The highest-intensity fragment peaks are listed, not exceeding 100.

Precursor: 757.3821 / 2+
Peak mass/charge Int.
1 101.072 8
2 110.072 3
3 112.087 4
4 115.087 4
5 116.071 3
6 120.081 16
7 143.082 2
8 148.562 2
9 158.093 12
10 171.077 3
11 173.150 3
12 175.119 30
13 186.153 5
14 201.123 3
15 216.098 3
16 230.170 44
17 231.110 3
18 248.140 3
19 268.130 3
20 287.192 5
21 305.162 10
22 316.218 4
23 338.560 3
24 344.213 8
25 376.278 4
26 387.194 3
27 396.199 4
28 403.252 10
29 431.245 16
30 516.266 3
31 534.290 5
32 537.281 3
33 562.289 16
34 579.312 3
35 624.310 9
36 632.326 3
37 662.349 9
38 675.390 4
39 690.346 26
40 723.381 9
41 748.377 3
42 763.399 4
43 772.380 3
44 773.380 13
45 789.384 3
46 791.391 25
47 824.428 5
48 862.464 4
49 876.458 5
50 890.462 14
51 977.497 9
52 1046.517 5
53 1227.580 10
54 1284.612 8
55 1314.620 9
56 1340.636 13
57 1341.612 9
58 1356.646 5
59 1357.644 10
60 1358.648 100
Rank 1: (+229.16)-GGSMQTVSSQFR - confident
Modifications: a TMT 6/10/11-plex tag on the N-terminus; Share of listed intensity explained: 60%; Order taken from the database: S9-F11
Fragment assignments: 101.072 (immonium Q), 112.087 (immonium R-NH3), 120.081 (immonium F), 158.093 (y1-NH3), 175.119 (y1), 201.123 (TV internal), 216.098 (SQ internal), 230.170 (cleaved tag), 287.192 (b1), 305.162 (y2-NH3), 316.218 (a2), 344.213 (b2), 403.252 (a3), 431.245 (b3), 534.290 (a4), 537.281 (y4), 562.289 (b4), 624.310 (y5), 662.349 (a5), 690.346 (b5), 723.381 (y6), 748.377 (p-H2O^2+), 763.399 (a6), 773.380 (b6-H2O), 791.391 (b6), 824.428 (y7), 862.464 (a7), 890.462 (b7), 977.497 (b8), 1046.517 (b9-H2O), 1227.580 (y11)

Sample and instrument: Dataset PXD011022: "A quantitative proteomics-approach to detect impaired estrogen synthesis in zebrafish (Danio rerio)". Biological source: Danio rerio. Experimental condition: material: testis; time: 21 days exposure. The proteins underwent trypsin digestion. Tandem mass spectra were obtained on Q Exactive.